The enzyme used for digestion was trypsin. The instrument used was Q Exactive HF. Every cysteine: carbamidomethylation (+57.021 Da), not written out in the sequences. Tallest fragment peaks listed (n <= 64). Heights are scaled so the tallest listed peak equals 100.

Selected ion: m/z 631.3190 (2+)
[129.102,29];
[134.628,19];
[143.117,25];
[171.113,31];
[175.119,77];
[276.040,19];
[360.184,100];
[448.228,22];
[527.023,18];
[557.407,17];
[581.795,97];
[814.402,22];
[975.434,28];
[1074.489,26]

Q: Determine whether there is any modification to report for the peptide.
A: No, none to report.

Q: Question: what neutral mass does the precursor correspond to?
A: Computed: 1260.623 Da. Method: (m/z − 1.00728) × 2.

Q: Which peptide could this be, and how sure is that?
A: {"VAVSADRDCIR": "99%"}

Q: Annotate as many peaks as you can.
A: {"143.117": "a2", "171.113": "b2", "175.119": "y1", "360.184": "y5^2", "448.228": "y3", "581.795": "y10^2", "814.402": "b8", "975.434": "y8-17", "1074.489": "y9-17"}

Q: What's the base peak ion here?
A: That's y5^2 at m/z 360.184, in other words the last 5 residues (RDCIR), charge 2+.

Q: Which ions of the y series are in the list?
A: y1, y3, y5 and y10.

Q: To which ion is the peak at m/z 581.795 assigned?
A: mz=581.795; ion=y10^2; description=the last 10 residues (AVSADRDCIR), charge 2+